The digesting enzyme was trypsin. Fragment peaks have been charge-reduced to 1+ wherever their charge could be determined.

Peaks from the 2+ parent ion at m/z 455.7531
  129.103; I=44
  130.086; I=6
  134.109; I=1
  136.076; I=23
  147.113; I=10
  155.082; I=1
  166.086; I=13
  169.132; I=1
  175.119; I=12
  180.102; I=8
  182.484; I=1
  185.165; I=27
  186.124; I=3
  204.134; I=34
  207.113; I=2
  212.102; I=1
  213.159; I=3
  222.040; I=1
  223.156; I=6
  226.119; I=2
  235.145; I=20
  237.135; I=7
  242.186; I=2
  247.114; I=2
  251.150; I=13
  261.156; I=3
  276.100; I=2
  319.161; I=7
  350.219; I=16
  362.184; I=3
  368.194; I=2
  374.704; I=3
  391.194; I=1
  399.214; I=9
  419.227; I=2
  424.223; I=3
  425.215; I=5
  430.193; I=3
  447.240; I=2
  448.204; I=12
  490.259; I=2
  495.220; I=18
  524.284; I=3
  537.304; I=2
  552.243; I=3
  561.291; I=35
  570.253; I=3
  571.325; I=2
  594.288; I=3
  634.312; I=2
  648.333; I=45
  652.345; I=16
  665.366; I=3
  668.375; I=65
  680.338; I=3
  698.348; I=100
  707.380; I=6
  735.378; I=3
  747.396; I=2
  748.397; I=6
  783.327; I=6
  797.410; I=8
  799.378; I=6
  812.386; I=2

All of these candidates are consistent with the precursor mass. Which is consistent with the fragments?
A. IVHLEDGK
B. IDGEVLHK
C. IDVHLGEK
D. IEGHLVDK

Answer: A
The counts of b and y ions that match are 11 for A, 3 for B, 3 for C and 4 for D.

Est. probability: 99%
Fragment matches: y1-H2O (129.10); y1-NH3 (130.09); y1 (147.11); a2 (185.17); y2-H2O (186.12); y2 (204.13); b2 (213.16); internal-HL-CO (223.16); internal-VH (237.14); internal-HL (251.15); y3 (319.16); b3 (350.22); y7++ (399.21); y4-H2O (430.19); precursor-NH3++ (447.24); y4 (448.20); internal-HLED (495.22); y5 (561.29); y6-H2O (680.34); y6 (698.35); b6 (707.38); y7 (797.41)